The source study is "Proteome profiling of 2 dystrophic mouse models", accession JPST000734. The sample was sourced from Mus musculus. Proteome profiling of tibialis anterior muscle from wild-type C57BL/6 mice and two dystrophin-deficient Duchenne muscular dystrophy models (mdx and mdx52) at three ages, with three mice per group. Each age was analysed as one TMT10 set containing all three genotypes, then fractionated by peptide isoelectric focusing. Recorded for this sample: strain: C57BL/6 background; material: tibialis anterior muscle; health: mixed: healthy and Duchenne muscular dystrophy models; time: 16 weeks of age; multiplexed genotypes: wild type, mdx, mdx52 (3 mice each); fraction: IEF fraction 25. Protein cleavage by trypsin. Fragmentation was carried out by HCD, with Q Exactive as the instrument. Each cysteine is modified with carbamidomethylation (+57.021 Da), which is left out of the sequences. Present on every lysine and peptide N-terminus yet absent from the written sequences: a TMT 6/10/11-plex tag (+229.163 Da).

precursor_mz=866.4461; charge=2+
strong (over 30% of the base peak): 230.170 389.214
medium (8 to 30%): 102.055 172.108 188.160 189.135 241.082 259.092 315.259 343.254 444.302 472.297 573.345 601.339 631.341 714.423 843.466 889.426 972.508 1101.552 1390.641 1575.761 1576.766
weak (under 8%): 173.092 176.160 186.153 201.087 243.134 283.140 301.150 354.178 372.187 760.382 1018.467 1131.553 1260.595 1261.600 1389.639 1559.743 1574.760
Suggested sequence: IEELEEEIEAER[Methyl]
How sure: toss-up
Competing matches: IEELEEELEAER[Methyl] [toss-up]
Labelled peaks, assuming the first: 102.06 Imm-E | 172.11 y1-17 | 173.09 int. EA-28 | 189.14 y1 | 201.09 int. EA | 230.17 cleaved tag | 241.08 int. EE-18 | 243.13 int. EL | 259.09 int. EE | 301.15 y2-17 | 315.26 a1 | 343.25 b1 | 372.19 y3-17 | 389.21 y3 | 444.30 a2 | 472.30 b2 | 573.35 a3 | 601.34 b3 | 631.34 y5 | 714.42 b4 | 760.38 y6 | 843.47 b5 | 889.43 y7 | 972.51 b6 | 1018.47 y8 | 1101.55 b7 | 1131.55 y9 | 1260.60 y10 | 1261.60 y10 13C | 1389.64 y11 | 1390.64 y11 13C